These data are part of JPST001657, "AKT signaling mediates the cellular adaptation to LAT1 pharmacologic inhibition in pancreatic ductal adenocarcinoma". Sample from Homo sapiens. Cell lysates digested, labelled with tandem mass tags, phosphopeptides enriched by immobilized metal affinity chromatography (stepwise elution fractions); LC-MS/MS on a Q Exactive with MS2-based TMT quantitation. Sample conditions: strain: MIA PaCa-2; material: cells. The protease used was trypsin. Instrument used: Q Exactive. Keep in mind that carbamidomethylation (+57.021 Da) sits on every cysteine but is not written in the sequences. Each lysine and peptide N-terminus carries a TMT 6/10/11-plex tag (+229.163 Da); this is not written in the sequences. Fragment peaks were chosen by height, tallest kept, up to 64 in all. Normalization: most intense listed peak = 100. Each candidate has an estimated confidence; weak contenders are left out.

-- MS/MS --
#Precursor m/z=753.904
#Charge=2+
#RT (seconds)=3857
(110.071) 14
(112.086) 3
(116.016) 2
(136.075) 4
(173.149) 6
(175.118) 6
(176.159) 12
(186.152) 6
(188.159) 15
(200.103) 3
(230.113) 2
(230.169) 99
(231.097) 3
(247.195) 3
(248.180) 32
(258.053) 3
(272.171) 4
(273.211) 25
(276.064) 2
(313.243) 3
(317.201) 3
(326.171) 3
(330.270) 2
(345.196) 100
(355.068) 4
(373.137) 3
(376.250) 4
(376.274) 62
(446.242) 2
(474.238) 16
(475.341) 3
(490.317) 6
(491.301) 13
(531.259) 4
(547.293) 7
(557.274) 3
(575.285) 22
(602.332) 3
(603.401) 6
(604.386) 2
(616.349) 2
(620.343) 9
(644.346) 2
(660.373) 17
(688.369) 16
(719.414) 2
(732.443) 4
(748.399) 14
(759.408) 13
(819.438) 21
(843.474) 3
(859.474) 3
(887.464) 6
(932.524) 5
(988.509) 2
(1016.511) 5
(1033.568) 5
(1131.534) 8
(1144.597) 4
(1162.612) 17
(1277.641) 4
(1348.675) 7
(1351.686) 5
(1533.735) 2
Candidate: N(+0.98)ETIAQEDK
Match probability: 99%
Bonds covered: 8 of 8
Source protein: Nuclear pore complex protein Nup133 (NUP133, Q8WUM0)
Stretches of unproven order: none
Fragment annotation: 376.27 [y1 +K] | 491.30 [y2 +D] | 620.34 [y3 +E] | 748.40 [y4 +Q] | 819.44 [y5 +A] | 932.52 [y6 +I] | 1033.57 [y7 +T] | 1162.61 [y8 +E] | 345.20 [b1 +N(+0.98)] | 474.24 [b2 +E] | 575.29 [b3 +T] | 688.37 [b4 +I] | 759.41 [b5 +A] | 887.46 [b6 +Q] | 1016.51 [b7 +E] | 1131.53 [b8 +D] | 602.33 [y3-H2O] | 1144.60 [y8-H2O] | 557.27 [b3-H2O] | 317.20 [a1] | 446.24 [a2] | 547.29 [a3] | 660.37 [a4] | 859.47 [a6] | 988.51 [a7] | 200.10 [AQ internal] | 231.10 [ET internal] | 373.14 [QED internal] | 230.17 [whole tag]